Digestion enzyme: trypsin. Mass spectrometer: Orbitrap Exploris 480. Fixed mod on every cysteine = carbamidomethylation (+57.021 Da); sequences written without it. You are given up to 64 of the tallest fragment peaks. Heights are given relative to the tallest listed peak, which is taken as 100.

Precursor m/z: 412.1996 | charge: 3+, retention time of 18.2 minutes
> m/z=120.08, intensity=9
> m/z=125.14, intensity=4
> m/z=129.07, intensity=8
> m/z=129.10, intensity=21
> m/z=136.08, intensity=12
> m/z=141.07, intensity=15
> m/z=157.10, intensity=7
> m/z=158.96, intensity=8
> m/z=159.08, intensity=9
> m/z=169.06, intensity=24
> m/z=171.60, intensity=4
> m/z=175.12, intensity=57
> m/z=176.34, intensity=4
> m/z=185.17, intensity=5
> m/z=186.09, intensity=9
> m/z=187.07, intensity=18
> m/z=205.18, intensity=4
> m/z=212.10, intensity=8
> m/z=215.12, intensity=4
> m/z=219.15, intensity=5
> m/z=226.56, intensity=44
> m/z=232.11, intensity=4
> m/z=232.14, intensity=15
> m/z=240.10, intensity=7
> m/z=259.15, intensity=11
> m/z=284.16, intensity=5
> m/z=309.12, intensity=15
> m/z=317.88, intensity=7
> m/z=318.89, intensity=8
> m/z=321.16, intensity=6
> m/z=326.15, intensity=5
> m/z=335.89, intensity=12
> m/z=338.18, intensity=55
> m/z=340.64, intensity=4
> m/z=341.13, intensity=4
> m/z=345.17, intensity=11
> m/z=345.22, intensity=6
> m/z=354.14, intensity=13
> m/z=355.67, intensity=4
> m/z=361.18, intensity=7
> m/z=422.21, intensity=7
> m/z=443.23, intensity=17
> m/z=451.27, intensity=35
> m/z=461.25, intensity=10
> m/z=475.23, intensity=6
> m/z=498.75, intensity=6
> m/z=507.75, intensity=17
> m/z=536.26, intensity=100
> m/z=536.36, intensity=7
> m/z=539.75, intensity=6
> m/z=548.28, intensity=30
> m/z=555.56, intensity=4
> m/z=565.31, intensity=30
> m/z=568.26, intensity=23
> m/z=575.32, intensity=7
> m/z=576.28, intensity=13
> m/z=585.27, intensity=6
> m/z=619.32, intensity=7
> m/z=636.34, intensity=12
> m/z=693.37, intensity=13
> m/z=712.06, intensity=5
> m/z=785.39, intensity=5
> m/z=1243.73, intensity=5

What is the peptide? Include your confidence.
VGEM(ox)IGDREGR, confident

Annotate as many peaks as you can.
129.10 -> a2, 157.10 -> b2, 175.12 -> y1, 215.12 -> y2-17, 232.14 -> y2, 259.15 -> y4^2, 345.17 -> y6^2, 361.18 -> y3, 443.23 -> y8-64^2, 475.23 -> y8^2, 507.75 -> y9-64^2, 536.26 -> y10-64^2, 539.75 -> y9^2, 568.26 -> y10^2, 585.27 -> b6-18, 785.39 -> y7-17

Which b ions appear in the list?
b2.

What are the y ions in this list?
y1, y2, y3, y4, y6, y8, y9 and y10.

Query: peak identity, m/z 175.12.
The peak at m/z 175.12 is the ion y1, which here means the last residue (R), charge 1+.

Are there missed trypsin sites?
Number missed: 1, directly after R8.